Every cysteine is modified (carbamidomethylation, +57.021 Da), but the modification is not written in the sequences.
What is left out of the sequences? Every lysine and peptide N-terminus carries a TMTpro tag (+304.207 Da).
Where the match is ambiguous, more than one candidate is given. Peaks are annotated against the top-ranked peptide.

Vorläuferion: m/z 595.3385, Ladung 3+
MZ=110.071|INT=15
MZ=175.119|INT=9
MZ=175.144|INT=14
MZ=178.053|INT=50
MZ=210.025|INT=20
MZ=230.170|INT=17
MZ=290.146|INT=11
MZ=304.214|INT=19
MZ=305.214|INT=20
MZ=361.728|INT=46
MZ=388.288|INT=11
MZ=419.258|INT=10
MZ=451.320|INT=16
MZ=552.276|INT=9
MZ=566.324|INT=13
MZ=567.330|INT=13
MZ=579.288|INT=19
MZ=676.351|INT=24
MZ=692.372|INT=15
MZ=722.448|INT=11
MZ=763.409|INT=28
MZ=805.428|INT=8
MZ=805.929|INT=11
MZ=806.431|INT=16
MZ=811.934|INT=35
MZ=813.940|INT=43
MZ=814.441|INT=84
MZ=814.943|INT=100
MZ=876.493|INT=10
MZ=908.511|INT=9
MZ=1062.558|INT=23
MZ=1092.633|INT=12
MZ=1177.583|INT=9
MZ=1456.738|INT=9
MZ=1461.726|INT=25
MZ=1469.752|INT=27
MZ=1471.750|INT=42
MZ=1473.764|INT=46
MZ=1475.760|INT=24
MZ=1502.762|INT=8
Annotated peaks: 304.214 [y2²⁺]; 305.214 [tag ion]; 361.728 [y3²⁺]; 419.258 [b1]; 451.320 [y1]; 579.288 [b2]; 692.372 [b3]; 722.448 [y3]; 763.409 [b4]; 876.493 [b5]; 908.511 [y5]; 1062.558 [b7]; 1092.633 [y7]; 1177.583 [b8]
Candidate: NCLALADDRK
Match probability: 99%
Calculated mass: 1782.9907 Da
Share of listed intensity explained: 26%
Backbone bonds with an ion: 8 of 9
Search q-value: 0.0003
Protein match: Core histone macro-H2A.1 (Macroh2a1, Q9QZQ8)
Observed mass: 1782.994 Da
Residues whose order the peaks leave open: A6-D7

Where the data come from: Species in the dataset: Acyrthosiphon pisum and Mus musculus. Experimental condition: material: tissue membrane protein fraction (pooled TMT mix of six tissues); tmt channels: kidney, heart, brain, liver, brown adipose tissue, white adipose tissue (2 replicates each), tissue mixture; extract: SDC-ACE enriched de-palmitoylated peptides; method: TMTpro labelling, high pH RP fractionation, Orbitrap Exploris 480, HCD; fraction: high pH fraction 05. Digestion: trypsin. Spectra were acquired by HCD fragmentation.